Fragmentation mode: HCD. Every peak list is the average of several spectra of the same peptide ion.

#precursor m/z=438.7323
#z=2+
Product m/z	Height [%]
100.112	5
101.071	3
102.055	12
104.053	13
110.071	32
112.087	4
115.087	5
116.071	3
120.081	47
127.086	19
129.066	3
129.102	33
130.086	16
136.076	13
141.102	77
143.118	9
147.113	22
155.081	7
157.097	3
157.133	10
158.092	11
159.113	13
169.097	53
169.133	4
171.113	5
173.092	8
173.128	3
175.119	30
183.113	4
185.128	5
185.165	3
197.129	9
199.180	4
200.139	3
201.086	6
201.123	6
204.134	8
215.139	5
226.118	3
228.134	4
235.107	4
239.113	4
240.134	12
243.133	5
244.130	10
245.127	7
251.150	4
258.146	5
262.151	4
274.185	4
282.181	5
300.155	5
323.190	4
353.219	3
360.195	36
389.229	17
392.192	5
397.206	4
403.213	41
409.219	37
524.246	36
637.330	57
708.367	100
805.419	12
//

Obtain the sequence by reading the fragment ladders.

With a charge of 2+, the precursor at m/z 438.7323 amounts to 875.450 Da as a neutral molecule.

Start at 19.018 (water plus a proton) and follow the y series from the C-terminus:
y1 175.119: +156.101 = R
y2 262.151: +87.032 = S
y3 409.219: +147.068 = F
y4 524.246: +115.027 = D
y5 637.330: +113.084 = L/I
y6 708.367: +71.037 = A
y7 805.419: +97.052 = P
Last y ion to whole peptide (MH+): 71.04 = A

b series (read from the N-terminus; start 1.007, a proton):
b2 169.097: +168.090 = a gap consistent with A + P
b3 240.134: +71.037 = A
b4 353.219: +113.085 = L/I

The peptide comes out as APALDFSR, calculated mass 875.450 Da. These steps cannot tell L from I.

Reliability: 0.99
Labelled peaks: 112.087 -> immonium R-NH3, 120.081 -> immonium F, 141.102 -> a2, 157.133 -> internal-AL-CO, 158.092 -> y1-NH3, 169.097 -> b2, 175.119 -> y1, 185.128 -> internal-AL, 235.107 -> internal-FS, 240.134 -> b3, 245.127 -> y2-NH3, 262.151 -> y2, 282.181 -> internal-PAL, 300.155 -> internal-ALD, 353.219 -> b4, 392.192 -> y3-NH3, 397.206 -> internal-PALD, 403.213 -> y7^2, 409.219 -> y3, 524.246 -> y4, 637.330 -> y5, 708.367 -> y6, 805.419 -> y7